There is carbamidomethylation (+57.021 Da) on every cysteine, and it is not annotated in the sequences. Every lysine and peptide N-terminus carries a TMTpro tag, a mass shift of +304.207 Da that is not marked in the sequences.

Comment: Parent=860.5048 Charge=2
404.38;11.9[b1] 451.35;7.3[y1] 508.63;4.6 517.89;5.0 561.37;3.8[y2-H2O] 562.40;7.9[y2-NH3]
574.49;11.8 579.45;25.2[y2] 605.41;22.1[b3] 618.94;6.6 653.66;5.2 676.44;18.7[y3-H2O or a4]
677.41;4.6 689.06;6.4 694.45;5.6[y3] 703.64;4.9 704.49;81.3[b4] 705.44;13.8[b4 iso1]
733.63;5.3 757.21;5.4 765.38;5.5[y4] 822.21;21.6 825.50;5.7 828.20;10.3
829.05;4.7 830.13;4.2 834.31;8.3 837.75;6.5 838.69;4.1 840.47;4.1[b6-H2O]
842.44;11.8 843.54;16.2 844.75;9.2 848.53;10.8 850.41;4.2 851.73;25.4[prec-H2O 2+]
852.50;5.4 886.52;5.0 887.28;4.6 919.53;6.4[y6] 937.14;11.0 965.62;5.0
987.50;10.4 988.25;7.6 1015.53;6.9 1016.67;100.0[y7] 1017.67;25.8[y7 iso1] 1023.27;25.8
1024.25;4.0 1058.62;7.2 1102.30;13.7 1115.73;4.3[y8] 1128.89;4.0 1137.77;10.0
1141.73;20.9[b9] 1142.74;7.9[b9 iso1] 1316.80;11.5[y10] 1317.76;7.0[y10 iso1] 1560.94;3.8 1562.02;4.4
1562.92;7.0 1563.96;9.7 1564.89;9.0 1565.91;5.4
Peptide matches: {"VSNVPGPADQK": "confident, 99%"}
Modified residues: only the fixed ones | Error: +8.0 ppm | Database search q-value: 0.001 | Precursor neutral mass: 1718.995 Da | Residues whose order the peaks leave open: S2-N3, G6-P7

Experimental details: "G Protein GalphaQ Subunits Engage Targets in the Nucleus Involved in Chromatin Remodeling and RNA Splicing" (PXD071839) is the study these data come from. Sampled organism(s): Homo sapiens. Sample details: strain: HEK293A; material: cells; extract: streptavidin pulldown of biotinylated proteins; multiplexed conditions: Galphaq(Q209L)-TurboID, Galphaq(wild type)-TurboID, TurboID-CaaX control. Peptides were generated by digestion with trypsin. Spectra were recorded on Orbitrap Fusion using CID fragmentation. Low-resolution MS/MS; allow 0.5 m/z on fragment masses.